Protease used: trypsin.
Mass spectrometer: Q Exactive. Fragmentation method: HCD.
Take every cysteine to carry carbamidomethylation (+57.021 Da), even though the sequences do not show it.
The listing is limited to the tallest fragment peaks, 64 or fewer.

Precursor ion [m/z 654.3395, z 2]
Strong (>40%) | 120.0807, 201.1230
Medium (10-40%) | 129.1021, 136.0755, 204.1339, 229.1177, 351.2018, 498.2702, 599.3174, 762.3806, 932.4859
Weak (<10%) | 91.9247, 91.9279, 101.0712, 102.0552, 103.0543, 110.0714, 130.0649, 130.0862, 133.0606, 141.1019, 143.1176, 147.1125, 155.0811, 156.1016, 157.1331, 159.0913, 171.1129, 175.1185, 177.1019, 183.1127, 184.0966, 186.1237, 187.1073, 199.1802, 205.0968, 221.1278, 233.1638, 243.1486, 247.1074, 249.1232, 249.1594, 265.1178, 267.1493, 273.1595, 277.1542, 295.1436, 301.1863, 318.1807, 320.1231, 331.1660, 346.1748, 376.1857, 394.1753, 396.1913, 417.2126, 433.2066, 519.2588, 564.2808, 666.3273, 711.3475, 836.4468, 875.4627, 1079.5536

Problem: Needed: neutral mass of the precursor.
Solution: Take the m/z, subtract 1.00728, multiply what remains by 2, and you get 1306.664 Da.

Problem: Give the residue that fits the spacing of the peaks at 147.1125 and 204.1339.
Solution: Between the peaks lies a gap of 57.0214, matching glycine (G), for which the residue mass is 57.0215.

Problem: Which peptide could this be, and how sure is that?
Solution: {"DIFGLYTFFGK": "very strong, 99%"}

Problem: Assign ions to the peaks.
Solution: [(120.08, "Imm-F"), (129.10, "y1-H2O"), (130.09, "y1-NH3"), (136.08, "Imm-Y"), (143.12, "int(GL-CO)"), (147.11, "y1"), (171.11, "int(GL)"), (177.10, "int(FG-CO)"), (186.12, "y2-H2O"), (187.11, "y2-NH3"), (201.12, "a2"), (204.13, "y2"), (205.10, "int(FG)"), (221.13, "int(TF-CO)"), (229.12, "b2"), (247.11, "int(YT-H2O)"), (249.12, "int(TF)"), (249.16, "int(LY-CO)"), (265.12, "int(YT)"), (267.15, "int(FF-CO)"), (277.15, "int(LY)"), (295.14, "int(FF)"), (318.18, "int(IFG)"), (351.20, "y3"), (376.19, "b3"), (396.19, "int(TFF)"), (433.21, "b4"), (498.27, "y4"), (599.32, "y5"), (762.38, "y6"), (875.46, "y7"), (932.49, "y8"), (1079.55, "y9")]

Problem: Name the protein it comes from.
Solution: Mutator family transposase (Cst_c03830, L7VP39, Thermoclostridium stercorarium), residues 196 to 206 (not unique: other genes encoding it, 2).

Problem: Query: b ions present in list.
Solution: b2, b3 and b4.

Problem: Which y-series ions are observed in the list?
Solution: y1, y2, y3, y4, y5, y6, y7, y8 and y9.

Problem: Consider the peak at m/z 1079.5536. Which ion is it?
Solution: The ion observed at m/z 1079.5536 is y9. It represents the last 9 residues (FGLYTFFGK), charge 1+.